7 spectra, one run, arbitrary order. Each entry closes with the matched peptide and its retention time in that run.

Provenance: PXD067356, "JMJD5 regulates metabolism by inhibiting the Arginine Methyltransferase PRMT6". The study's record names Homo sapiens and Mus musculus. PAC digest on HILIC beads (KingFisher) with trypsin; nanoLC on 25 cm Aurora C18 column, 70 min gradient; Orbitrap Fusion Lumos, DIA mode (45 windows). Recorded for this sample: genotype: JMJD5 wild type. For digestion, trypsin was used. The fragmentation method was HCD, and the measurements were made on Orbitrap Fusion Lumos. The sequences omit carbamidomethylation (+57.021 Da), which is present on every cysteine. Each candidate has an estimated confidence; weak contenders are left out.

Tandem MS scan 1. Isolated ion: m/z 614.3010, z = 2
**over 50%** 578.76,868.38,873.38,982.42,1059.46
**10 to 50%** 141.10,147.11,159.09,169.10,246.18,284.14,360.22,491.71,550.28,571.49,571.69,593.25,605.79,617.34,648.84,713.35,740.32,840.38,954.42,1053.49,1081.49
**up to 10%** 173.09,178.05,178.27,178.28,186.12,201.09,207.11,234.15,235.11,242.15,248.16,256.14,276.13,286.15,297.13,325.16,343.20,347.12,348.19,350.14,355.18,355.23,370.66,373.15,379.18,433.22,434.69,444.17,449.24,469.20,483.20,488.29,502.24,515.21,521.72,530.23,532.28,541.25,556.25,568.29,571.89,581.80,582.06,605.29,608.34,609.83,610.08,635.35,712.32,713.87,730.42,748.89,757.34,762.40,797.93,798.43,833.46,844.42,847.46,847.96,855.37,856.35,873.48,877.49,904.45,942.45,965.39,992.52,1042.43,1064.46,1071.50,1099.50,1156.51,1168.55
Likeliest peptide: REFCFQNVK
Confidence: high
Ions assigned: 147.11 y1; 246.18 y2; 286.15 b2; 297.13 b4(2+); 343.20 y3-17; 360.22 y3; 370.66 b5(2+); 433.22 b3; 434.69 b6(2+); 483.20 b7-17(2+); 491.71 b7(2+); 541.25 b8(2+); 593.25 b4; 605.79 precursor-17(2+); 635.35 y5; 712.32 a5; 740.32 b5; 840.38 a6; 868.38 b6; 942.45 y7; 954.42 a7; 965.39 b7-17; 982.42 b7; 1053.49 y8-18; 1064.46 b8-17; 1071.50 y8; 1081.49 b8
Retention time: 26.7 min

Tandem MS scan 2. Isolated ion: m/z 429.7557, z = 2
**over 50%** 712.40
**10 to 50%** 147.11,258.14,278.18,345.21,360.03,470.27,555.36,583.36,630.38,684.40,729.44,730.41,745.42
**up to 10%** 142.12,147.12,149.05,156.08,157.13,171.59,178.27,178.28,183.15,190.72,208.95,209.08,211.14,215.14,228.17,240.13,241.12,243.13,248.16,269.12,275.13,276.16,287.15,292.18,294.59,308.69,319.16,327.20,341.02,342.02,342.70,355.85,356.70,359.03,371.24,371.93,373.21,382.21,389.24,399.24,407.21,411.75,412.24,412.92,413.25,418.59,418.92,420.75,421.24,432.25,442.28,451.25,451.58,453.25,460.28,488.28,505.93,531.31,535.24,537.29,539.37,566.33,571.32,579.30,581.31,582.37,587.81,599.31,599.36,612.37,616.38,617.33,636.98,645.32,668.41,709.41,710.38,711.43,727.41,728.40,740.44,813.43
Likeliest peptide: LERALEK
Confidence: high
Ions assigned: 147.11 y1; 215.14 a2; 243.13 b2; 258.14 y2-18; 276.16 y2; 292.18 b5(2+); 308.69 y5(2+); 356.70 b6(2+); 371.24 a3; 373.21 y6(2+); 382.21 b3-17; 389.24 y3; 399.24 b3; 420.75 precursor-18(2+); 421.24 precursor-17(2+); 442.28 a4; 453.25 b4-17; 460.28 y4; 470.27 b4; 555.36 a5; 566.33 b5-17; 583.36 b5; 616.38 y5; 684.40 a6; 712.40 b6; 727.41 y6-18; 728.40 y6-17; 745.42 y6
Probably mixed in: KVVVSPTK (2+, m/z 429.28): 228.17 b2; 248.16 y2; 345.21 y3; 432.25 y4; 531.31 y5; 630.38 y6
Retention time: 13.0 min

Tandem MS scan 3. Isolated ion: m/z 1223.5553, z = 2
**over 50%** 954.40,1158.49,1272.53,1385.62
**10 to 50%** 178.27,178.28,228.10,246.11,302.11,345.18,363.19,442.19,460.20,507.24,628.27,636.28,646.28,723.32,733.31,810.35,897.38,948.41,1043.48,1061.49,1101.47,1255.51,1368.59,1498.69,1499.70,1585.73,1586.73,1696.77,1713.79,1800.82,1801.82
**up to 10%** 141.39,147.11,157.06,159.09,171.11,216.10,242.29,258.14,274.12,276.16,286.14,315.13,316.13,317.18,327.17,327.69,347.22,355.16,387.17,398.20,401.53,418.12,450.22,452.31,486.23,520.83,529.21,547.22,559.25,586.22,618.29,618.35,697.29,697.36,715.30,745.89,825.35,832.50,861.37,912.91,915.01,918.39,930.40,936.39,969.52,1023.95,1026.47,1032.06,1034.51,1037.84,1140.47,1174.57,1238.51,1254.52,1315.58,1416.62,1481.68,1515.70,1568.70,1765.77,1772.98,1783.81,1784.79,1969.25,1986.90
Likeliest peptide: SSAVDWSQSLINGFGSSSEGSSEK
Confidence: high
Ions assigned: 147.11 y1; 157.06 b2-18; 159.09 Imm-W; 171.11 int AV; 216.10 int SQ; 228.10 b3-18; 246.11 b3; 258.14 y2-18; 274.12 int WS; 276.16 y2; 286.14 int AVD; 302.11 int DW; 317.18 a4; 327.17 b4-18; 345.18 b4; 363.19 y3; 442.19 b5-18; 450.22 y4; 460.20 b5; 507.24 y5; 618.29 a6; 628.27 b6-18; 636.28 y6; 646.28 b6; 715.30 b7-18; 723.32 y7; 733.31 b7; 810.35 y8; 861.37 b8; 897.38 y9; 930.40 b9-18; 936.39 y10-18; 948.41 b9; 954.40 y10; 1043.48 b10-18; 1061.49 b10; 1101.47 y11; 1140.47 y12-18; 1158.49 y12; 1174.57 b11; 1254.52 y13-18; 1255.51 y13-17; 1272.53 y13; 1368.59 y14-17; 1385.62 y14; 1481.68 y15-17; 1498.69 y15; 1499.70 y15+i; 1568.70 y16-17; 1585.73 y16; 1586.73 y16+i; 1696.77 y17-17; 1713.79 y17; 1783.81 y18-17; 1800.82 y18; 1801.82 y18+i; 1986.90 y19
Retention time: 46.3 min

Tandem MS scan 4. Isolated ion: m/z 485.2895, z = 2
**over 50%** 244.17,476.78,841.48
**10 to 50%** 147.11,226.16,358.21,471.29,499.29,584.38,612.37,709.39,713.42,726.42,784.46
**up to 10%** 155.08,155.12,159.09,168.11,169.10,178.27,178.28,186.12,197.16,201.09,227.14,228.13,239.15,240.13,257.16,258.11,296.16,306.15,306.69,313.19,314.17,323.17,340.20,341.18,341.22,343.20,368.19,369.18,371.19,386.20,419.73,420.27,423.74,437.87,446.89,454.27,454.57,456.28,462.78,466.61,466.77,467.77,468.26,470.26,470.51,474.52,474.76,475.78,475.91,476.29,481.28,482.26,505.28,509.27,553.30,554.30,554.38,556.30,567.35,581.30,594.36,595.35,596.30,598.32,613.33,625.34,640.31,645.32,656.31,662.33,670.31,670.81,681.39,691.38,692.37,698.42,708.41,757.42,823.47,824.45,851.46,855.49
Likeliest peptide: KGAEIINPK
Confidence: high
Ions assigned: 147.11 y1; 168.11 b2-18; 169.10 b2-17; 186.12 b2; 201.09 int AE; 226.16 y2-18; 227.14 y2-17; 228.13 int IN; 239.15 b3-18; 240.13 b3-17; 244.17 y2; 257.16 b3; 258.11 int GAE; 296.16 int AEI-18; 306.69 b6(2+); 314.17 int AEI; 340.20 y3-18; 341.18 y3-17; 341.22 int IIN; 358.21 y3; 368.19 b4-18; 369.18 b4-17; 371.19 int GAEI; 386.20 b4; 454.27 y4-17; 470.26 int EIIN; 471.29 y4; 476.29 precursor-18(2+); 476.78 precursor-17(2+); 481.28 b5-18; 482.26 b5-17; 499.29 b5; 567.35 y5-17; 584.38 y5; 594.36 b6-18; 595.35 b6-17; 612.37 b6; 698.42 a7; 708.41 b7-18; 709.39 b7-17; 713.42 y6; 726.42 b7; 784.46 y7; 823.47 b8; 824.45 y8-17; 841.48 y8
Retention time: 19.1 min

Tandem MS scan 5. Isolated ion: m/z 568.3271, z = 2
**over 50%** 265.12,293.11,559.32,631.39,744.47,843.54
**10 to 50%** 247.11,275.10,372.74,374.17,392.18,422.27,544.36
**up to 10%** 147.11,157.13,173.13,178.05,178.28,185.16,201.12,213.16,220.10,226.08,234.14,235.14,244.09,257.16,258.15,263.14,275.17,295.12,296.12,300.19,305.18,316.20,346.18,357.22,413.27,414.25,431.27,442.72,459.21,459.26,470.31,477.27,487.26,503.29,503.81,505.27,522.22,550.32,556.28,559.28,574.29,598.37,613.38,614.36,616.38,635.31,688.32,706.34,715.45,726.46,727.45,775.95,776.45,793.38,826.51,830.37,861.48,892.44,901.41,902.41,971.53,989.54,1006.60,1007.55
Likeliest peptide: EYVISIRQK
Confidence: high
Ions assigned: 147.11 y1; 173.13 int IS-28; 185.16 int VI-28; 201.12 int IS; 213.16 int VI; 235.14 int YV-28; 257.16 y2-18; 258.15 y2-17; 263.14 int YV; 265.12 a2; 275.10 b2-18; 275.17 y2; 293.11 b2; 300.19 int VIS; 316.20 y5(2+); 357.22 int SIR; 372.74 y6(2+); 374.17 b3-18; 392.18 b3; 413.27 y7-18(2+); 414.25 y3-17; 422.27 y7(2+); 431.27 y3; 470.31 int ISIR; 477.27 a4; 487.26 b4-18; 503.81 y8(2+); 505.27 b4; 544.36 y4; 559.32 precursor-18(2+); 574.29 b5-18; 613.38 y5-18; 614.36 y5-17; 631.39 y5; 726.46 y6-18; 727.45 y6-17; 744.47 y6; 826.51 y7-17; 843.54 y7; 861.48 b7; 971.53 b8-18; 989.54 b8; 1006.60 y8
Probably mixed in: ENVSALDMEK (2+, m/z 568.27): 244.09 b2; 522.22 y4; 635.31 y5; 706.34 y6; 793.38 y7; 892.44 y8
Retention time: 27.5 min

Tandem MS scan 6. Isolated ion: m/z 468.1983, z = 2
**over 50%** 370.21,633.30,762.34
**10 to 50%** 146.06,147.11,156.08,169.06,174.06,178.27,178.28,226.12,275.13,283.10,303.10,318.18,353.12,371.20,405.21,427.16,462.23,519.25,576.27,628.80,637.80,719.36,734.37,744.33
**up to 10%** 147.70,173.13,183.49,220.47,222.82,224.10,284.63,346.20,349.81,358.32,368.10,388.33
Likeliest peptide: [+42.0106]-MEGGGGSGNK
Confidence: high
Ions assigned: 146.06 a1; 147.11 y1; 174.06 b1; 303.10 b2; 318.18 y3; 405.21 y4; 462.23 y5; 519.25 y6; 576.27 y7; 633.30 y8; 744.33 y9-18; 762.34 y9
Retention time: 8.2 min

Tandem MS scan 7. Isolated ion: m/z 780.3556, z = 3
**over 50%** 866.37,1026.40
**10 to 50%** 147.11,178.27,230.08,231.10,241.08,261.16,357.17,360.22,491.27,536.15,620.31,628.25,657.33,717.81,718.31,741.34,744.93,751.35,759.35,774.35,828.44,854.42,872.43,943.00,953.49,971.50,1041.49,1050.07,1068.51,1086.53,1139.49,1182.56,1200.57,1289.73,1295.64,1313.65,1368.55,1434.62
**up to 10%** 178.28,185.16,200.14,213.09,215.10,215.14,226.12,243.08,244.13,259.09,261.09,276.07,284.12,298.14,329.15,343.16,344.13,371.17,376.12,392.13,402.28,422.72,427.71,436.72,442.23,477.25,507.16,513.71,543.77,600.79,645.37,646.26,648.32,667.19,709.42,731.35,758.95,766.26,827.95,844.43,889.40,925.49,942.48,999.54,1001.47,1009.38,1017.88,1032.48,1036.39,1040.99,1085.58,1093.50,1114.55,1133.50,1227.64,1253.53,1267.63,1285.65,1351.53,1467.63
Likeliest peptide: EEACRILVDNLCDMEMVNK
Confidence: high
Ions assigned: 147.11 y1; 215.10 int VD; 230.08 int DN; 231.10 a2; 241.08 b2-18; 243.08 int ME-18; 244.13 y2-17; 259.09 b2; 261.09 int ME; 261.16 y2; 276.07 int CD; 329.15 int VDN; 343.16 int DNL; 360.22 y3; 371.17 b6-18(2+); 376.12 int DME; 392.13 int MEM; 427.71 b7-18(2+); 436.72 b7(2+); 442.23 int LVDN; 477.25 b8-18(2+); 491.27 y4; 507.16 int DMEM; 513.71 y8(2+); 536.15 int CDME; 543.77 b9(2+); 600.79 b10(2+); 620.31 y5; 628.25 b5-18; 646.26 b5; 648.32 b11-18(2+); 657.33 b11(2+); 731.35 a6; 741.34 b6-18; 751.35 y6; 759.35 b6; 774.35 precursor-18(3+); 844.43 a7; 854.42 b7-18; 866.37 y7; 872.43 b7; 953.49 b8-18; 971.50 b8; 1009.38 y8-17; 1026.40 y8; 1032.48 y17-17(2+); 1040.99 y17(2+); 1041.49 y17(2+)+i; 1068.51 b9-18; 1086.53 b9; 1139.49 y9; 1182.56 b10-18; 1200.57 b10; 1253.53 y10; 1285.65 a11; 1295.64 b11-18; 1313.65 b11; 1351.53 y11-17; 1368.55 y11; 1467.63 y12
Retention time: 43.8 min